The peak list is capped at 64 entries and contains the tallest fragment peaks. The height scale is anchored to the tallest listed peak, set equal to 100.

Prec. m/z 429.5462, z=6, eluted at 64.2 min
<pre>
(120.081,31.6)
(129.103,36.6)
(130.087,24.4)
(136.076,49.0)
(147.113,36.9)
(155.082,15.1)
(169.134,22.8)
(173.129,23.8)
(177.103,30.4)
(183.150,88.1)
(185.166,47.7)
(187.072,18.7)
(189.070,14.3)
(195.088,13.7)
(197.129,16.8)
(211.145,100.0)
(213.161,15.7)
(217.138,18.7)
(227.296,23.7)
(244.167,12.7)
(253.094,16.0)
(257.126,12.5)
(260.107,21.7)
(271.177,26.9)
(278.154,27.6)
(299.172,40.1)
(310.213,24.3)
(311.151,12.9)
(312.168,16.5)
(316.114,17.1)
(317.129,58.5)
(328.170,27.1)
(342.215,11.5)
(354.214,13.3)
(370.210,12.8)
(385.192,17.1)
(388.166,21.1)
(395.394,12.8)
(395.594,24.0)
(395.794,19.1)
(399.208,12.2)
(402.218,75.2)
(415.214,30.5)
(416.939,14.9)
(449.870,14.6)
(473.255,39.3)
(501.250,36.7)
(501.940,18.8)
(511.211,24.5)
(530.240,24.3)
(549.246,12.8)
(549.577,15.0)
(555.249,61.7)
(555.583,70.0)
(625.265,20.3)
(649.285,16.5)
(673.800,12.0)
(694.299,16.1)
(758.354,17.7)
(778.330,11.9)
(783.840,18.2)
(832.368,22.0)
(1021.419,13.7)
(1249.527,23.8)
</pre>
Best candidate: IMGAAGVPLVPGYHGHEQDIDHMK (strong)
Monoisotopic mass: 2571.2362 Da
Precursor mass error: -1.1 ppm
Matched intensity: 38%
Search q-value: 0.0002
Measured neutral mass: 2571.234 Da
What each peak is: y1 at 147.11, y2 at 278.15, y3 at 415.21, y4 at 530.24, y6 at 758.35, y11^2 at 673.80, y13^2 at 783.84, y14^2 at 832.37, y14^3 at 555.25, b6 at 501.25, y1-H2O at 129.10, y1-NH3 at 130.09, a2 at 217.14, a6 at 473.26, internal-GAAG at 257.13, internal-MGA at 260.11, internal-AAGV at 299.17, internal-VPL at 310.21, internal-PGYHGH at 649.29, immonium Y at 136.08, y14^3 iso1 at 555.58

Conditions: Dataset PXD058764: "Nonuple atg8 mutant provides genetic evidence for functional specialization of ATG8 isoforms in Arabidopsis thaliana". The biological material was derived from Arabidopsis thaliana. Conditions of this sample: strain: Col-0; material: seedlings, 7-day-old; extract: streptavidin pull-down of biotinylated proteins, on-bead trypsin digest. The digesting enzyme was trypsin. Mass spectrometer: Orbitrap Exploris 480. Fragmentation method: HCD.